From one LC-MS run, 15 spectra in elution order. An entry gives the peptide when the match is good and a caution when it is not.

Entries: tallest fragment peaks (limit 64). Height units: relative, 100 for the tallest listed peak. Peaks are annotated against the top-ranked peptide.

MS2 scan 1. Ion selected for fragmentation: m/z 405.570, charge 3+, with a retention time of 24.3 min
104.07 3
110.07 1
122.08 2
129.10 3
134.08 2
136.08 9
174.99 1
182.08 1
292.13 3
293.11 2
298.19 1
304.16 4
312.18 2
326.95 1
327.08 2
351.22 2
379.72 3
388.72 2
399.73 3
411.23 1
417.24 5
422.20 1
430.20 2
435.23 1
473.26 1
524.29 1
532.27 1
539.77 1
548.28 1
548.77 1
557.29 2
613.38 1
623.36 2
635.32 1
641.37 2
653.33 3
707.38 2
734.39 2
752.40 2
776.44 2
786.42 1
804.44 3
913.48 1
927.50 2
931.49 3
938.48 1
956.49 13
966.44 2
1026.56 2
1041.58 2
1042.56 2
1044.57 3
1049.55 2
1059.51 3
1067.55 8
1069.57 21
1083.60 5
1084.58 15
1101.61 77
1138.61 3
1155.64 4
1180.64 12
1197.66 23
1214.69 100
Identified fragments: -
Peptide: no reliable match

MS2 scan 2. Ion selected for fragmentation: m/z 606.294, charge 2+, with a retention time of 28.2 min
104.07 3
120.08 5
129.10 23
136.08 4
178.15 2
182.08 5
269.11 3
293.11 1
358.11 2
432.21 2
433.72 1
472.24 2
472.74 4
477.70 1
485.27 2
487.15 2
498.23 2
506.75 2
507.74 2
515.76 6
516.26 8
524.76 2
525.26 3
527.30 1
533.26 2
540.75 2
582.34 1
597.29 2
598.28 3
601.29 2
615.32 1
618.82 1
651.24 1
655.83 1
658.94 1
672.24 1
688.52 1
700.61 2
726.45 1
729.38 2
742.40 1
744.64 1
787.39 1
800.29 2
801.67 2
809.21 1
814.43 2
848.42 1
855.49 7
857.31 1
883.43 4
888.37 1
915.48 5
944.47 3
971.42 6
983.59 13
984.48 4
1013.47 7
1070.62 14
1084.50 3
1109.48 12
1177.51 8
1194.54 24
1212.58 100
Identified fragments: -
Peptide: not identified

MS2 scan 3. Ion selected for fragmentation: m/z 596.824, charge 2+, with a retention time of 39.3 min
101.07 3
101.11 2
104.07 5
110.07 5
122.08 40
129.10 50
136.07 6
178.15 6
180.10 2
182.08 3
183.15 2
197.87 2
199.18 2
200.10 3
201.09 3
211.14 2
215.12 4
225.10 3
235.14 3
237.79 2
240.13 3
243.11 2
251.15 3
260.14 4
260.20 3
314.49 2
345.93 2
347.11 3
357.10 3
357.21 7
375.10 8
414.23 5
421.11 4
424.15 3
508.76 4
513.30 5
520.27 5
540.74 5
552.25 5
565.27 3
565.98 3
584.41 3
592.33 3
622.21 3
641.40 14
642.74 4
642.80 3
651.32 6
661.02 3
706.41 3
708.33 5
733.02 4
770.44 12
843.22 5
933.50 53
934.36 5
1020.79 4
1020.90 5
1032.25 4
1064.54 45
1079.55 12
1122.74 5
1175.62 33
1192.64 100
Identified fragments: [(357.21, "y3"), (414.23, "y4"), (513.30, "y5"), (641.40, "y6"), (770.44, "y7"), (1064.54, "y9"), (260.14, "b2"), (552.25, "b4"), (243.11, "b2-NH3"), (101.11, "a1"), (1192.64, "precursor"), (424.15, "int MYE"), (520.27, "int YEKV"), (101.07, "Q immonium"), (136.07, "Y immonium")]
Peptide: KMYEKVGPQL [almost certain, 99%]
Explained intensity: 39%
Backbone bonds with an ion: 7 of 9
Order not fixed by the main ion series: P8-L10

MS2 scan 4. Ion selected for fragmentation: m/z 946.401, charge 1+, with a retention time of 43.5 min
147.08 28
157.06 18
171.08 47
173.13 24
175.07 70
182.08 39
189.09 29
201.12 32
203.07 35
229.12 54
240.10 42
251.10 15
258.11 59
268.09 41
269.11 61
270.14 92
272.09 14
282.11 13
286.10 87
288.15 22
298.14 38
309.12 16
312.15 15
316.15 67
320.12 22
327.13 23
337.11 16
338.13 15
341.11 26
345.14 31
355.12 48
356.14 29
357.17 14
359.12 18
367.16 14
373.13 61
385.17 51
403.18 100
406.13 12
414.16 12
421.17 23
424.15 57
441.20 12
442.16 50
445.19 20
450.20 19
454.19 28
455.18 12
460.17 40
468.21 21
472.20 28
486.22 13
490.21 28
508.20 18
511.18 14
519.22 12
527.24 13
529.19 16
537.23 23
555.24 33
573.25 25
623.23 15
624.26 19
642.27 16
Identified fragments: [(182.08, "y1"), (269.11, "y2"), (356.14, "y3"), (175.07, "b2"), (288.15, "b3"), (403.18, "b4"), (490.21, "b5"), (251.10, "y2-H2O"), (338.13, "y3-H2O"), (385.17, "b4-H2O"), (472.20, "b5-H2O"), (573.25, "b6-H2O"), (147.08, "a2"), (298.14, "int SID-H2O"), (316.15, "int SID")]
Peptide: SSIDSTSSY [almost certain, 98%]
Explained intensity: 31%
Backbone bonds with an ion: 7 of 8
Order not fixed by the main ion series: none

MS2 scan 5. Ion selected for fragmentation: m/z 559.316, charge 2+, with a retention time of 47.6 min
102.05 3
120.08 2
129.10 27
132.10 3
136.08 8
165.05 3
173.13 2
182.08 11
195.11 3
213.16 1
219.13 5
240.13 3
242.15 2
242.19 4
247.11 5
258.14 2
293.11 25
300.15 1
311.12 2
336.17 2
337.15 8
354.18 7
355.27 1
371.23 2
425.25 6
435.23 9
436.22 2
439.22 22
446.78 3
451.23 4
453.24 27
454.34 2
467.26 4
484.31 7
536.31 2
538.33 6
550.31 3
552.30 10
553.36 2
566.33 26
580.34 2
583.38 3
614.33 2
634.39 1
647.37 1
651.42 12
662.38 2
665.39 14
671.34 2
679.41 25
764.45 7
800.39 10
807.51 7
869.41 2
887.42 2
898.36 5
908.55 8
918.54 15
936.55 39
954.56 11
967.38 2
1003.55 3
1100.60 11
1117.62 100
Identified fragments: [(182.08, "y1"), (311.12, "y2"), (439.22, "y3"), (552.30, "y4"), (665.39, "y5"), (764.45, "y6"), (446.78, "y7^2"), (354.18, "b3"), (453.24, "b4"), (566.33, "b5"), (679.41, "b6"), (807.51, "b7"), (936.55, "b8"), (293.11, "y2-H2O"), (647.37, "y5-H2O"), (336.17, "b3-H2O"), (337.15, "b3-NH3"), (435.23, "b4-H2O"), (436.22, "b4-NH3"), (662.38, "b6-NH3"), (918.54, "b8-H2O"), (425.25, "a4"), (538.33, "a5"), (651.42, "a6"), (908.55, "a8"), (550.31, "precursor-H2O^2"), (1117.62, "precursor"), (213.16, "int VL"), (240.13, "int KE-H2O"), (242.19, "int IK"), (258.14, "int KE"), (355.27, "int LIK"), (371.23, "int IKE"), (454.34, "int KVLI"), (484.31, "int LIKE"), (102.05, "E immonium"), (136.08, "Y immonium")]
Peptide: [Gln->pyro-Glu]-QNKVLIKEY [almost certain, 99%]
Explained intensity: 78%
Backbone bonds with an ion: 7 of 8
Order not fixed by the main ion series: Q1-N2

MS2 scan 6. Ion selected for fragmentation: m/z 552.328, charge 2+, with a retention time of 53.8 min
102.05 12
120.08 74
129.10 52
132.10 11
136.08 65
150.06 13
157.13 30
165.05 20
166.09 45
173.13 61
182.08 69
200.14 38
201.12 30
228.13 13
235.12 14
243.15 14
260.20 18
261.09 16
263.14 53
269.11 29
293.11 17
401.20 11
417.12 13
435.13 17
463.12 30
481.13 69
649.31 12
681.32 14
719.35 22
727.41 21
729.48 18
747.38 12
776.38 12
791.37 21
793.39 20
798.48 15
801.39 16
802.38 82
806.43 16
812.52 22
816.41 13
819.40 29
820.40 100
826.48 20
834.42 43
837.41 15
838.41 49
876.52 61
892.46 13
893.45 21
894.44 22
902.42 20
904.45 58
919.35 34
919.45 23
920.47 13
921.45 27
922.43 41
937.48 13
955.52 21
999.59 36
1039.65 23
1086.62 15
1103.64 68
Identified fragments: [(132.10, "y1"), (260.20, "y2"), (729.48, "y6"), (876.52, "y7"), (228.13, "b2"), (812.52, "y7-CH4SO"), (955.52, "b8-NH3"), (200.14, "a2"), (1103.64, "precursor"), (102.05, "E immonium")]
Peptide: NLM[Oxidation]EIVKKL [highly likely, 90%]
Explained intensity: 15%
Backbone bonds with an ion: 4 of 8
Order not fixed by the main ion series: N1-L2, E4-K7

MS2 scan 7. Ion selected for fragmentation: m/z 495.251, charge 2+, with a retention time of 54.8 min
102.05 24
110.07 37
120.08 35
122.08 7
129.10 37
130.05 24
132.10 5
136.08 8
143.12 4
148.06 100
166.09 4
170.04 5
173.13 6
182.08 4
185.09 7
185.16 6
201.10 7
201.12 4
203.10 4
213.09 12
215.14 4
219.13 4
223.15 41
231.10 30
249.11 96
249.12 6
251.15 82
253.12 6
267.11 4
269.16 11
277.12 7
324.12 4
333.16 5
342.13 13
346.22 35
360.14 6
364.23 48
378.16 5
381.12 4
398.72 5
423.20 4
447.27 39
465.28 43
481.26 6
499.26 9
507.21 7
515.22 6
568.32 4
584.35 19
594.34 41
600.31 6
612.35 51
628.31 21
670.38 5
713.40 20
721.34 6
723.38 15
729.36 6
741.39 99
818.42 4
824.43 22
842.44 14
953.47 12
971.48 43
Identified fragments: -
Peptide: unassigned

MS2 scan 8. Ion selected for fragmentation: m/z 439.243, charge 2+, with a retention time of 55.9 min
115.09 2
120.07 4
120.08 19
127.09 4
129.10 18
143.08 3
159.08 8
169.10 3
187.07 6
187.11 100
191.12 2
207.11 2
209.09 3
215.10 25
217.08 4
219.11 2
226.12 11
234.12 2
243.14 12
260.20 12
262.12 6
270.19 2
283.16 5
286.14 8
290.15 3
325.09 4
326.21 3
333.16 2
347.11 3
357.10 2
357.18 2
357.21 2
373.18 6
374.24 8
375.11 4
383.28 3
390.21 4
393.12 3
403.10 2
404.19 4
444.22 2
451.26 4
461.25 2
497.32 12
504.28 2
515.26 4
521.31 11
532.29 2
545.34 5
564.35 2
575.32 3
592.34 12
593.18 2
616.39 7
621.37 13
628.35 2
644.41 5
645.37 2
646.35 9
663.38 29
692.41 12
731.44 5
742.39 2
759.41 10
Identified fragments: [(260.20, "y2"), (374.24, "y3"), (521.31, "y4"), (592.34, "y5"), (663.38, "y6"), (215.10, "b2"), (286.14, "b3"), (357.18, "b4"), (357.21, "y3-NH3"), (504.28, "y4-NH3"), (575.32, "y5-NH3"), (646.35, "y6-NH3"), (187.11, "a2"), (115.09, "int AA-CO"), (143.08, "int AA"), (191.12, "int AF-CO"), (219.11, "int AF"), (234.12, "int FN-CO"), (243.14, "int NK"), (262.12, "int FN"), (290.15, "int AAF"), (333.16, "int AFN"), (390.21, "int FNK"), (404.19, "int AAFN"), (461.25, "int AFNK"), (120.08, "F immonium")]
Peptide: DVAAFNKI [highly likely, 90%]
Explained intensity: 60%
Backbone bonds with an ion: 5 of 7
Order not fixed by the main ion series: D1-V2, K7-I8

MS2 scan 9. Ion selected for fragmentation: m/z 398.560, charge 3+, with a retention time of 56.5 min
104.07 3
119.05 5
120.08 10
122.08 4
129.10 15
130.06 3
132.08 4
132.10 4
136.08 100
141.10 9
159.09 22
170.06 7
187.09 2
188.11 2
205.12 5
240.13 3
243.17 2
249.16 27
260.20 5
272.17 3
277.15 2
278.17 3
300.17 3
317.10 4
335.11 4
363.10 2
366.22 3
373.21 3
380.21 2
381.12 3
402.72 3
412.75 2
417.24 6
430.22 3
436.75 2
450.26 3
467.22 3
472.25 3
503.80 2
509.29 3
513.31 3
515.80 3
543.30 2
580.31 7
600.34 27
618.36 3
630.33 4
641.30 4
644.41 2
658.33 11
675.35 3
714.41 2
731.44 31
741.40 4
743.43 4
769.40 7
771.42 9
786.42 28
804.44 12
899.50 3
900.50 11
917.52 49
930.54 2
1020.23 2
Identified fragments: [(132.10, "y1"), (260.20, "y2"), (644.41, "y5"), (731.44, "y6"), (366.22, "y6^2"), (917.52, "y7"), (515.80, "y8^2"), (277.15, "b2"), (243.17, "y2-NH3"), (714.41, "y6-NH3"), (899.50, "y7-H2O"), (900.50, "y7-NH3"), (450.26, "y7-H2O^2"), (249.16, "a2"), (272.17, "int LW-CO"), (300.17, "int LW"), (430.22, "int WSR"), (472.25, "int SRVE"), (513.31, "int RVEK"), (543.30, "int LWSR"), (136.08, "Y immonium"), (159.09, "W immonium")]
Peptide: YLWSRVEKL [almost certain, 98%]
Explained intensity: 54%
Backbone bonds with an ion: 6 of 8
Order not fixed by the main ion series: R5-E7

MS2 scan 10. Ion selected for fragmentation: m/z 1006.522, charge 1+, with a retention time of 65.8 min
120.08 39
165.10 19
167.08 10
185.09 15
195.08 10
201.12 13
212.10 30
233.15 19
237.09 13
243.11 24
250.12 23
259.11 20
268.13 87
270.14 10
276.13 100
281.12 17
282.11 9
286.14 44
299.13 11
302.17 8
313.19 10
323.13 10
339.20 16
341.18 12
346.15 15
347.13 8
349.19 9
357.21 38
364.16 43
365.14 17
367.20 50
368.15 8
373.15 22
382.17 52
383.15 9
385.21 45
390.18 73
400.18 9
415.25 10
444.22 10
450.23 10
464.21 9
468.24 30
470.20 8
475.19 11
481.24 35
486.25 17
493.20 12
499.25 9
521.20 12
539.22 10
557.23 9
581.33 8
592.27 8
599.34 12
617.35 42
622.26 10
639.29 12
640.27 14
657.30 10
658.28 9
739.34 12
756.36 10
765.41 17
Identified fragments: [(233.15, "y2"), (617.35, "y6"), (276.13, "b2"), (390.18, "b3"), (415.25, "y4-H2O"), (599.34, "y6-H2O"), (470.20, "b4-NH3"), (557.23, "b5-NH3"), (657.30, "b6-H2O"), (658.28, "b6-NH3"), (756.36, "b7-H2O"), (268.13, "int PST-H2O"), (281.12, "int NPS-H2O"), (286.14, "int PST"), (299.13, "int NPS"), (302.17, "int TVT"), (385.21, "int PSTV"), (400.18, "int NPST"), (486.25, "int PSTVT"), (120.08, "F immonium")]
Peptide: FQNPSTVTL [highly likely, 90%]
Explained intensity: 44%
Backbone bonds with an ion: 3 of 8
Order not fixed by the main ion series: F1-Q2, P4-V7, T8-L9

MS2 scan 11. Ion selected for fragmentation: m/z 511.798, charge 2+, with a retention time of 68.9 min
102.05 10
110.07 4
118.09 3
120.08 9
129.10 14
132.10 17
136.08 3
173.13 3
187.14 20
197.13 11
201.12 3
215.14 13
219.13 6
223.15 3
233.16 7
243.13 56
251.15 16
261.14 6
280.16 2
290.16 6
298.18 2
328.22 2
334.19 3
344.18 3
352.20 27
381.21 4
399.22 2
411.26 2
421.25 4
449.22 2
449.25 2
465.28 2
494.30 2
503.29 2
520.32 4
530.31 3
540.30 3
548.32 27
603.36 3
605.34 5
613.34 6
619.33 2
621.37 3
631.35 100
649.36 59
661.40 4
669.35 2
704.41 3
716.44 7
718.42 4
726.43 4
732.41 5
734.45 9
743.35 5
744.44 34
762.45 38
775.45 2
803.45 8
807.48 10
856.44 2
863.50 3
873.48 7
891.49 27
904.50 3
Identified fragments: [(132.10, "y1"), (261.14, "y2"), (251.15, "b2"), (352.20, "b3"), (449.25, "b4"), (548.32, "b5"), (649.36, "b6"), (762.45, "b7"), (891.49, "b8"), (243.13, "y2-H2O"), (334.19, "b3-H2O"), (530.31, "b5-H2O"), (631.35, "b6-H2O"), (744.44, "b7-H2O"), (873.48, "b8-H2O"), (223.15, "a2"), (421.25, "a4"), (520.32, "a5"), (621.37, "a6"), (734.45, "a7"), (863.50, "a8"), (503.29, "precursor-NH3^2"), (173.13, "int VT-CO"), (187.14, "int LT-CO"), (197.13, "int PV"), (201.12, "int VT"), (215.14, "int LT"), (280.16, "int TPV-H2O"), (298.18, "int TPV"), (344.18, "int TLE"), (399.22, "int TPVT"), (411.26, "int LTPV"), (540.30, "int PVTLE"), (102.05, "E immonium"), (110.07, "H immonium")]
Peptide: HLTPVTLEL [almost certain, 98%]
Explained intensity: 80%
Backbone bonds with an ion: 7 of 8
Order not fixed by the main ion series: H1-L2

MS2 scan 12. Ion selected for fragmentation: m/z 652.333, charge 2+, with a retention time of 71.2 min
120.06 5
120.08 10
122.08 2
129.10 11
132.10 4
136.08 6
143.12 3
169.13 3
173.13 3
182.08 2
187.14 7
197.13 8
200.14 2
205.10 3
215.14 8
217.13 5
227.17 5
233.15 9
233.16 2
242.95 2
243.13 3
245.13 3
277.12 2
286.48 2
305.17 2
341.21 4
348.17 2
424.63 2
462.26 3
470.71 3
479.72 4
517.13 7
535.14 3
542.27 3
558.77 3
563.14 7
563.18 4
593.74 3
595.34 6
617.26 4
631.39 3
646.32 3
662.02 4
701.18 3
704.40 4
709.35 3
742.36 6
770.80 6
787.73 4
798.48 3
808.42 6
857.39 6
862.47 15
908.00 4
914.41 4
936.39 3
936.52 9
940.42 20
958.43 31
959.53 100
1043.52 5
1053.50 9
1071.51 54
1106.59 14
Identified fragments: -
Peptide: unassigned

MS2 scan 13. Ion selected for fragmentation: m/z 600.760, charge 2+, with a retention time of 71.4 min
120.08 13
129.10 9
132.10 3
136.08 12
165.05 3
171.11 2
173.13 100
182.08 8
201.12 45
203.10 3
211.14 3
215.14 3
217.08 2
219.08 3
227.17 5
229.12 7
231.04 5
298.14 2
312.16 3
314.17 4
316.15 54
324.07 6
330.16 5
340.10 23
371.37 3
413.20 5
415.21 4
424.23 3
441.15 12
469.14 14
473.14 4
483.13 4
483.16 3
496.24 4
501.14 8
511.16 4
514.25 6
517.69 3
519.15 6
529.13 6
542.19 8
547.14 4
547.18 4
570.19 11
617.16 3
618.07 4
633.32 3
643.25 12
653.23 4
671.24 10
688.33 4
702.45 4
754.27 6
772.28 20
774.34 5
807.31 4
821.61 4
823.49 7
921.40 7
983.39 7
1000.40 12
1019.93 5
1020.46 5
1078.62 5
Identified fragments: -
Peptide: no reliable match

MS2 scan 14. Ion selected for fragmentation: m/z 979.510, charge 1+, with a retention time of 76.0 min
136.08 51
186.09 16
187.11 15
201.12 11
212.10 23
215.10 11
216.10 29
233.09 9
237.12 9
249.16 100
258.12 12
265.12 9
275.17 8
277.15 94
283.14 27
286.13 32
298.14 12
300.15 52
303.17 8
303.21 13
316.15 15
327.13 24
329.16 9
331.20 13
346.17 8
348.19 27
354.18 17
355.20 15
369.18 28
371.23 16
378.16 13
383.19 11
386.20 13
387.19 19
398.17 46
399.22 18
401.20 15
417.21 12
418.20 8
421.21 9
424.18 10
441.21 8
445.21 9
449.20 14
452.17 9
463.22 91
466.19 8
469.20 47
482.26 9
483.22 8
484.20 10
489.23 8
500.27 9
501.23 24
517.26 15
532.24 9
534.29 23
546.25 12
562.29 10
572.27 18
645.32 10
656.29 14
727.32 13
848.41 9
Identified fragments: [(277.15, "b2"), (348.19, "b3"), (463.22, "b4"), (562.29, "b5"), (848.41, "b8"), (401.20, "y4-NH3"), (500.27, "y5-NH3"), (445.21, "b4-H2O"), (645.32, "b6-H2O"), (249.16, "a2"), (534.29, "a5"), (298.14, "int DVT-H2O"), (300.15, "int LAD"), (316.15, "int DVT"), (386.20, "int VTNA"), (387.19, "int ADVT"), (399.22, "int LADV"), (136.08, "Y immonium")]
Peptide: YLADVTNAL [almost certain, 99%]
Explained intensity: 45%
Backbone bonds with an ion: 5 of 8
Order not fixed by the main ion series: Y1-L2, T6-A8

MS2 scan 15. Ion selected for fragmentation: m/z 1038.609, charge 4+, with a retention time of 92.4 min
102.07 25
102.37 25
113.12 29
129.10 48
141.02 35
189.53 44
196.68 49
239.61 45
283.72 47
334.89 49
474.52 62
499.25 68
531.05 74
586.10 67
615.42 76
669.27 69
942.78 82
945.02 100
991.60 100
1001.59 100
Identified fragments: -
Peptide: unidentified

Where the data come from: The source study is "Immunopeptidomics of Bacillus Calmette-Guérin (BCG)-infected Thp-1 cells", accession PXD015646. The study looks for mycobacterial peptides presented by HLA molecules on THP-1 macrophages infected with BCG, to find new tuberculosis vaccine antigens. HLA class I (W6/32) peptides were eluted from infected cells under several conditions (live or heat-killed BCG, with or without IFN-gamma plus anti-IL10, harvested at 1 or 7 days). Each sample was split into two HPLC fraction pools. PMA-differentiated THP-1 cells infected with BCG-GFP; lysis, immunoprecipitation with W6/32 (HLA class I), acid elution, RP-HPLC cleanup into two pooled fractions (odd/even); nanoLC-MS/MS on Orbitrap Fusion Lumos, HCD, searched with no enzyme specificity. Sample details: organism: Homo sapiens infected with Mycobacterium bovis BCG; strain: THP-1; material: macrophage-like cells (PMA-differentiated); treatment: infection with BCG-GFP; extract: HLA class I-bound peptides (W6/32 immunoprecipitation); fraction: pooled odd HPLC fractions. A protease was not used on the sample before the peptides were measured. Mass spectrometer: Orbitrap Fusion Lumos.